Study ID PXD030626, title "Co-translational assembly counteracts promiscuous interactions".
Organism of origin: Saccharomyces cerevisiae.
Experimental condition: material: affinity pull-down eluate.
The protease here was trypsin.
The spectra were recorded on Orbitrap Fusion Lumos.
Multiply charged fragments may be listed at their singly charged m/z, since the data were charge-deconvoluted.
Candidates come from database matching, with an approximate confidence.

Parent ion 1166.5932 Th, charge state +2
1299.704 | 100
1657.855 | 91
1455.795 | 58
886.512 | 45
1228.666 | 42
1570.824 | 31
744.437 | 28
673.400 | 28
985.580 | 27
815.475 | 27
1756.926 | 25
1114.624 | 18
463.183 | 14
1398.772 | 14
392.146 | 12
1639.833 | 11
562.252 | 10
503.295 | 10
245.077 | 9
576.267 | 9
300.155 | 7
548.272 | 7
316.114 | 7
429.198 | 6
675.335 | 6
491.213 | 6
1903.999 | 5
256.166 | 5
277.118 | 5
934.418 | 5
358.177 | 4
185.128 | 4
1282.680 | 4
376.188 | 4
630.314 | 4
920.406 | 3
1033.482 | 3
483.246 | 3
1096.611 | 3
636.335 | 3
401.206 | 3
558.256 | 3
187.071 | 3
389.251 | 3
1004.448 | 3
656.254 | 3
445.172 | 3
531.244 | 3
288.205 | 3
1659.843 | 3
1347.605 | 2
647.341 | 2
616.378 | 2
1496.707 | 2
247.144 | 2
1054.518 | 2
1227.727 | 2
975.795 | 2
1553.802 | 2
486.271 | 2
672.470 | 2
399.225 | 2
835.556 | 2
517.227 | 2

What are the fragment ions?
y2 288.205 | y3 389.251 | y4 503.295 | y5 616.378 | y6 673.400 | y7 744.437 | y8 815.475 | y9 886.512 | y10 985.580 | y11 1114.624 | y12 1228.666 | y13 1299.704 | y14 1398.772 | y15 1455.795 | y16 1570.824 | y17 1657.855 | y18 1756.926 | y19 1903.999 | b2 185.128 | b3 300.155 | b4 429.198 | b5 576.267 | b6 675.335 | b9 934.418 | b10 1033.482 | b13 1347.605 | y4-NH3 486.271 | y11-H2O 1096.611 | y13-NH3 1282.680 | y16-NH3 1553.802 | y17-H2O 1639.833 | b5-H2O 558.256 | a4 401.206 | a5 548.272 | a6 647.341 | int. AD 187.071 | int. DE 245.077 | int. FV 247.144 | int. EF 277.118 | int. ADE 316.114 | int. EFV-H2O 358.177 | int. EFV 376.188 | int. DEF 392.146 | int. ADEF 463.183 | int. DEFV 491.213

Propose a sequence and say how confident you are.
IADEFVSDGVANEVAAAGINTIR (confidence 0.99)

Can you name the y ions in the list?
y2, y3, y4, y5, y6, y7, y8, y9, y10, y11, y12, y13, y14, y15, y16, y17, y18 and y19.